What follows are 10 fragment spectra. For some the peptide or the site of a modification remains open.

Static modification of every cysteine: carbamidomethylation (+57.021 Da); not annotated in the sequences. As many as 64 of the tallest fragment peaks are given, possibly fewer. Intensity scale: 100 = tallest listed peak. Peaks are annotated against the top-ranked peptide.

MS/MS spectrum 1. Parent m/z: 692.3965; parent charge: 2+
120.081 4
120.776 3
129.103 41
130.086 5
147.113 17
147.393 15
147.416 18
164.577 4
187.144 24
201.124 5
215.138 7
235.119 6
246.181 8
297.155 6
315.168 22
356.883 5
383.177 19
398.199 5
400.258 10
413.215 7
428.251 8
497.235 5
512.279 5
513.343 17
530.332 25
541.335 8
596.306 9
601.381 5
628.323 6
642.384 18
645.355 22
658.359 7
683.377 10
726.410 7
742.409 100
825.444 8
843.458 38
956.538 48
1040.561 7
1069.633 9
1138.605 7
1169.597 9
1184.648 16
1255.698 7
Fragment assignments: y1-H2O+ = 129.103, y1-NH3+ = 130.086, y1+ = 147.113, int. IT-CO = 187.144, int. IT = 215.138, y2+ = 246.181, b3-H2O+ = 297.155, b3+ = 315.168, a4+ = 400.258, b4+ = 428.251, int. PN[Deamidated]GLN = 497.235, a5+ = 513.343, y5+ = 530.332, b5+ = 541.335, int. PN[Deamidated]GLNV = 596.306, y6-NH3+ = 628.323, b6+ = 642.384, y6+ = 645.355, precursor-H2O++ = 683.377, y7+ = 742.409, y8-H2O+ = 825.444, y8+ = 843.458, y9+ = 956.538, y10+ = 1069.633, b11+ = 1138.605, y11+ = 1184.648, y12+ = 1255.698
Candidate: KADIITPN[Deamidated]GLNVK (confidence 98%)
Molecular formula: C61H106N16O20; Calculated monoisotopic mass: 1382.7769 Da; Observed mass: 1382.778 Da

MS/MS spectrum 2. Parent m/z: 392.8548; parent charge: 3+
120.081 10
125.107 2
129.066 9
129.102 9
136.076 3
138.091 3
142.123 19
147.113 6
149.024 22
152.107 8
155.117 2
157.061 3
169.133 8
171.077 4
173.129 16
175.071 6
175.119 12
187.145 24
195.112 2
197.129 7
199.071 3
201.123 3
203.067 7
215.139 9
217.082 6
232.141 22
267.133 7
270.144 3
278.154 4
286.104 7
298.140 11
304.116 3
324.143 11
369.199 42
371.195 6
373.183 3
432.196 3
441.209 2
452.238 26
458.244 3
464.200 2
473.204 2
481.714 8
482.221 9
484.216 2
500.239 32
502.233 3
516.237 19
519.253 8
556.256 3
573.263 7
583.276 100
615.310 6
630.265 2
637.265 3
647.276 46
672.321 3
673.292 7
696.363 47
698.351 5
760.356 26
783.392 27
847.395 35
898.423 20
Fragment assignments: y1+ = 175.119, a2+ = 187.145, b2-H2O+ = 197.129, b2+ = 215.139, y2+ = 232.141, int. TN[Deamidated]S-H2O = 286.104, int. TN[Deamidated]S = 304.116, y5++ = 324.143, y3+ = 369.199, y4-CH4SO+ = 452.238, y8++ = 481.714, y4+ = 516.237, y5-CH4SO+ = 583.276, y5+ = 647.276, y6-CH4SO+ = 696.363, y6+ = 760.356, y7-CH4SO+ = 783.392, y7+ = 847.395, y8-CH4SO+ = 898.423
Candidate: LTN[Deamidated]SLMM[Oxidation]HGR (confidence 55%) or LTN[Deamidated]SLM[Oxidation]MHGR (confidence 45%)
Localization is not certain.
Observed mass: 1175.543 Da

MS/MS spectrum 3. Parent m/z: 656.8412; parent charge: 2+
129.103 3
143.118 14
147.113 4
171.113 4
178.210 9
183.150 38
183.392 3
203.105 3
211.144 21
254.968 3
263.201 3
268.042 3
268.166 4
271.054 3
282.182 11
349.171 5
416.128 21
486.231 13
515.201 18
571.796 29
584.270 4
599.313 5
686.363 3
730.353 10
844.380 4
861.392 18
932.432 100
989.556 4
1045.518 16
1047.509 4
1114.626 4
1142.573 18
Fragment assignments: y1-H2O+ = 129.103, a2+ = 143.118, y1+ = 147.113, b2+ = 171.113, int. LP-CO = 183.150, int. LP = 211.144, b3+ = 268.166, int. PIA = 282.182, y3+ = 349.171, y4+ = 486.231, y5+ = 599.313, y6+ = 730.353, y7+ = 861.392, y8+ = 932.432, y9+ = 1045.518, y10+ = 1142.573
Candidate: GLPIAMMLHSDK (confidence 99%)
Molecular formula: C57H97N15O16S2; Calculated monoisotopic mass: 1311.6679 Da; Observed mass: 1311.668 Da

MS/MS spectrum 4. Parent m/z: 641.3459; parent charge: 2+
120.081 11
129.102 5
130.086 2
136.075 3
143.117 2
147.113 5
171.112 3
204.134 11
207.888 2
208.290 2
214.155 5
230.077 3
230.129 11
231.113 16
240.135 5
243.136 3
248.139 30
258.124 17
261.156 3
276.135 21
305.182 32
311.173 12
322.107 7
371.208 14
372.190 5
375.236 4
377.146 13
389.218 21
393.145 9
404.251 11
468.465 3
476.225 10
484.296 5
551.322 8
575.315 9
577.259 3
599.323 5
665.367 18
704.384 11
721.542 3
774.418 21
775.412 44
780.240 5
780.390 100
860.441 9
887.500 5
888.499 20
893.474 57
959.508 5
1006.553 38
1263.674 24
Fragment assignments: imm(F) = 120.081, y1-H2O+ = 129.102, y1-NH3+ = 130.086, y1+ = 147.113, y2+ = 204.134, int. N[Deamidated]N = 230.077, a2+ = 248.139, b2-H2O+ = 258.124, b2+ = 276.135, y3+ = 305.182, b3-H2O+ = 371.208, b3-NH3+ = 372.190, int. N[Deamidated]NF = 377.146, b3+ = 389.218, y4+ = 404.251, b4-H2O+ = 484.296, y5+ = 551.322, b5-H2O+ = 599.323, y6+ = 665.367, y7+ = 780.390, y8+ = 893.474, b8-H2O+ = 959.508, y9+ = 1006.553
Candidate: QFLIN[Deamidated]NFVTGK (confidence 95%)
Molecular formula: C60H92N14O17; Calculated monoisotopic mass: 1280.6765 Da; Observed mass: 1280.677 Da

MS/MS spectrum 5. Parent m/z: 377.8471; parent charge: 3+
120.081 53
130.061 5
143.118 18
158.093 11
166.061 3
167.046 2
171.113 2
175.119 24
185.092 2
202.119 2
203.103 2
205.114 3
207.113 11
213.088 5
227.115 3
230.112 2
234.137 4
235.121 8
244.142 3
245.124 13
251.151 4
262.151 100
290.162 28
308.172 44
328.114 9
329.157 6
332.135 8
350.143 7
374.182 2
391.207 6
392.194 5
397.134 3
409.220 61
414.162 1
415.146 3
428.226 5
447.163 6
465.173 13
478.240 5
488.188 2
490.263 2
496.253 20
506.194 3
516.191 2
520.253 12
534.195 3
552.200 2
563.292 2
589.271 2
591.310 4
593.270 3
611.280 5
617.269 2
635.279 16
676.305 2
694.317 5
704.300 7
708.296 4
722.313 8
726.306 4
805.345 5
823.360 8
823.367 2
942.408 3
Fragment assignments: imm(F) = 120.081, a2+ = 143.118, y1-NH3+ = 158.093, b2+ = 171.113, y1+ = 175.119, int. PD-CO = 185.092, y3++ = 205.114, int. PD = 213.088, int. HP = 235.121, y2-H2O+ = 244.142, y2-NH3+ = 245.124, int. IH = 251.151, y2+ = 262.151, b3-H2O+ = 290.162, b3+ = 308.172, int. PDD = 328.114, y3-H2O+ = 391.207, y3-NH3+ = 392.194, y3+ = 409.220, int. PDDS = 415.146, int. HPDD = 465.173, y4-H2O+ = 478.240, y4+ = 496.253, b5+ = 520.253, y5-H2O+ = 593.270, y5+ = 611.280, b6-H2O+ = 617.269, b6+ = 635.279, a7+ = 694.317, b7-H2O+ = 704.300, y6-H2O+ = 708.296, b7+ = 722.313, y6+ = 726.306, y7-H2O+ = 805.345, y7+ = 823.360, y8-H2O+ = 942.408
Candidate: GIHPDDSFSR picked at isotope +1 (confidence 99%)
Molecular formula: C48H71N15O17; Calculated monoisotopic mass: 1129.5152 Da; Observed mass: 1130.519 Da (M+1 peak)

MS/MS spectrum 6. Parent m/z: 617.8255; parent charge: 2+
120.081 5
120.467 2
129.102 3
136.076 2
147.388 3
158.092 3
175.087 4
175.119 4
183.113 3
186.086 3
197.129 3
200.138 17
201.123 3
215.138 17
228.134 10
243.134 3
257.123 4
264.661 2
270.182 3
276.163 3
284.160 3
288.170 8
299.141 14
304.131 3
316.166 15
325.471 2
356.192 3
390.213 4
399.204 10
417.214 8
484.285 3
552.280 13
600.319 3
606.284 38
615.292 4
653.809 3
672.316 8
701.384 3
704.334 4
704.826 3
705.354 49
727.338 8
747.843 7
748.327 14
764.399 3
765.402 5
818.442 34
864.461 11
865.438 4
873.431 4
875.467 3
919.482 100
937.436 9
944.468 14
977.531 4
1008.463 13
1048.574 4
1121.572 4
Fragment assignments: y1-NH3+ = 158.092, y1+ = 175.119, int. TL-H2O = 197.129, int. TL = 215.138, a2+ = 288.170, int. W[Oxidation]T = 304.131, b2+ = 316.166, y3+ = 390.213, b3-H2O+ = 399.204, b3+ = 417.214, y9-H2O++ = 552.280, y5+ = 606.284, y6+ = 705.354, y7+ = 818.442, y8+ = 919.482, y9+ = 1121.572
Candidate: LW[Oxidation]TLVSEQSR (confidence 90%)
Molecular formula: C54H87N15O18; Calculated monoisotopic mass: 1233.6354 Da; Observed mass: 1233.636 Da

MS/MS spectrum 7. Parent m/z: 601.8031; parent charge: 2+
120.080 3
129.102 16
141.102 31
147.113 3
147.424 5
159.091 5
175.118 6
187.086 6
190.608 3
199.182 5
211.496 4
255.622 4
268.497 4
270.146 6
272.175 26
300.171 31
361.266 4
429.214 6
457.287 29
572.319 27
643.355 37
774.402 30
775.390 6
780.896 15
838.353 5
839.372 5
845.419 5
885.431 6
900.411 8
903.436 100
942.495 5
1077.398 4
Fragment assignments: imm(W) = 159.091, y1+ = 175.118, y2+ = 272.175, b2+ = 300.171, b3+ = 429.214, y4+ = 457.287, y5+ = 572.319, y6+ = 643.355, y7+ = 774.402, y8-H2O+ = 885.431, y8+ = 903.436
Candidate: LWEMAN[Deamidated]GKPR (confidence 99%)
Molecular formula: C53H83N15O15S; Calculated monoisotopic mass: 1201.5914 Da; Observed mass: 1201.592 Da

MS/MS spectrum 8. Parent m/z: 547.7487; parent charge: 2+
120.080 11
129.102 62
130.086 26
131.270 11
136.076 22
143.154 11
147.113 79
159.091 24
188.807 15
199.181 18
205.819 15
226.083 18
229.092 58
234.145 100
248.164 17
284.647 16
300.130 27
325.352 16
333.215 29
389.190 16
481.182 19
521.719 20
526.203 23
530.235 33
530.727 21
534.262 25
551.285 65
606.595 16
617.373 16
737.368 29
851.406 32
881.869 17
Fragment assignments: y1-H2O+ = 129.102, y1-NH3+ = 130.086, y1+ = 147.113, imm(W) = 159.091, b2-H2O+ = 226.083, int. NN = 229.092, y2+ = 234.145, y3+ = 333.215, b4-H2O+ = 526.203, y4-NH3+ = 534.262, y4+ = 551.285, y5+ = 737.368, y6+ = 851.406
Candidate: ENNWW[Dioxidation]VSK (confidence 90%)
Molecular formula: C49H67N13O16; Calculated monoisotopic mass: 1093.4829 Da; Observed mass: 1093.483 Da

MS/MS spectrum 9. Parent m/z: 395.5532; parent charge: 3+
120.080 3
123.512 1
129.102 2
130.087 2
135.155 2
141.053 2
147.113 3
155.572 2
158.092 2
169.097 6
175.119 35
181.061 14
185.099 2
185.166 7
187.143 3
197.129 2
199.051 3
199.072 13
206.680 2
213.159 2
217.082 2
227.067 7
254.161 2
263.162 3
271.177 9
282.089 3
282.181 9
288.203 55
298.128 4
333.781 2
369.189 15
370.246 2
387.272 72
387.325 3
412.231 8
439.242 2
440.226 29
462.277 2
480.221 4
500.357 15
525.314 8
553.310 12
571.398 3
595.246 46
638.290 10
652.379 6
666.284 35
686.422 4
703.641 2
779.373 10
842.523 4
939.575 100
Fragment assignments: y1-NH3+ = 158.092, y1+ = 175.119, int. LV-CO = 185.166, int. LV = 213.159, a2+ = 217.082, b2-H2O+ = 227.067, int. PR = 254.161, y2-NH3+ = 271.177, y2+ = 288.203, b5-H2O++ = 298.128, int. DPR = 369.189, y3-NH3+ = 370.246, y3+ = 387.272, int. PRDA = 440.226, b4-H2O+ = 480.221, y4+ = 500.357, int. PRDAL = 553.310, y5+ = 571.398, b5-H2O+ = 595.246, int. PRDALV = 652.379, b6-H2O+ = 666.284, y6+ = 686.422, b7-H2O+ = 779.373, y7+ = 842.523, y8+ = 939.575
Candidate: EDPRDALVLR picked at isotope +1 (confidence 99%)
Molecular formula: C50H86N16O17; Calculated monoisotopic mass: 1182.6357 Da; Observed mass: 1183.638 Da (M+1 peak)

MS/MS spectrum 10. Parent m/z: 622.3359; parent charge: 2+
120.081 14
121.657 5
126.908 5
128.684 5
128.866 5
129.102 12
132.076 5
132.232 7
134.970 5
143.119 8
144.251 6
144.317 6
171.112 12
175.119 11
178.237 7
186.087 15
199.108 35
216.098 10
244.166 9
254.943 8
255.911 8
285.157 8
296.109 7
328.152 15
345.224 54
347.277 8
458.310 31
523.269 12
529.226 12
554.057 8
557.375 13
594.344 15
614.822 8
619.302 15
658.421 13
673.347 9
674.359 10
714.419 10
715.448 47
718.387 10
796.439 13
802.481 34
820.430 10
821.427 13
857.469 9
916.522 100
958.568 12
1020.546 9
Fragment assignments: a2+ = 171.112, y1+ = 175.119, b2+ = 199.108, b3+ = 328.152, y3+ = 345.224, y4+ = 458.310, b5+ = 529.226, y5+ = 557.375, y6+ = 658.421, y7+ = 715.448, y8+ = 802.481, y9+ = 916.522
Candidate: [Formyl]-AVENSGTVIGLR (confidence 85%)
Molecular formula: C52H90N16O19; Calculated monoisotopic mass: 1242.6568 Da; Observed mass: 1242.657 Da

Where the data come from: Species listed for the study: Spodoptera frugiperda and Trichoplusia ni. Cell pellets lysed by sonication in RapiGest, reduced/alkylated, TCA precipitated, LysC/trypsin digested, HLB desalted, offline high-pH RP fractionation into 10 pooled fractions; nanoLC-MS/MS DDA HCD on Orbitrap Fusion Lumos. The protein sample was treated with trypsin for digestion. The software merged each recognised isotope cluster into one peak at charge 1.